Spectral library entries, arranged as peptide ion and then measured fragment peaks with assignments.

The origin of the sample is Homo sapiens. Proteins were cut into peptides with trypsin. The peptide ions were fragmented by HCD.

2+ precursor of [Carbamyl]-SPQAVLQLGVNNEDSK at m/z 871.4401
[
m_z=129.102; int=25; assignment=y1-H2O
m_z=130.086; int=10; assignment=y1-NH3
m_z=136.076; int=12
m_z=147.113; int=16; assignment=y1
m_z=171.091; int=8
m_z=175.119; int=12
m_z=198.124; int=13; assignment=internal-PQ-CO
m_z=226.119; int=83; assignment=internal-PQ
m_z=234.144; int=27; assignment=y2
m_z=242.150; int=13; assignment=internal-LQ
m_z=244.093; int=9; assignment=internal-NE
m_z=244.166; int=31
m_z=256.129; int=13
m_z=260.197; int=9
m_z=297.156; int=100; assignment=internal-PQA
m_z=313.150; int=11
m_z=314.135; int=10
m_z=327.131; int=8
m_z=339.130; int=21; assignment=b3-NH3
m_z=341.218; int=9; assignment=internal-VLQ
m_z=345.141; int=10
m_z=349.171; int=17; assignment=y3
m_z=356.157; int=21; assignment=b3
m_z=357.178; int=8
m_z=367.161; int=11
m_z=368.229; int=28
m_z=381.214; int=8
m_z=384.187; int=42
m_z=385.172; int=57
m_z=396.224; int=69; assignment=internal-PQAV
m_z=410.168; int=8; assignment=b4-NH3
m_z=412.255; int=10; assignment=internal-QAVL
m_z=427.194; int=70; assignment=b4
m_z=455.262; int=12
m_z=478.216; int=9; assignment=y4
m_z=483.255; int=27
m_z=498.255; int=20
m_z=503.284; int=9
m_z=509.307; int=19; assignment=internal-PQAVL
m_z=510.237; int=9
m_z=526.262; int=29; assignment=b5
m_z=592.256; int=25; assignment=y5
m_z=637.367; int=18; assignment=internal-PQAVLQ
m_z=639.348; int=9; assignment=b6
m_z=689.272; int=13; assignment=y6-NH3
m_z=706.302; int=45; assignment=y6
m_z=805.370; int=15; assignment=y7
m_z=828.495; int=14
m_z=844.388; int=8; assignment=y8-H2O
m_z=845.373; int=9
m_z=854.470; int=14
m_z=862.391; int=76; assignment=y8
m_z=957.472; int=8; assignment=y9-H2O
m_z=975.474; int=56; assignment=y9
m_z=1085.529; int=8; assignment=y10-H2O
m_z=1086.510; int=30; assignment=y10-NH3
m_z=1103.534; int=32; assignment=y10
m_z=1114.657; int=8
m_z=1198.619; int=9
m_z=1216.618; int=65; assignment=y11
m_z=1315.680; int=26; assignment=y12
m_z=1316.706; int=11
m_z=1386.723; int=24; assignment=y13
m_z=1387.748; int=11
]
Confidence: 99%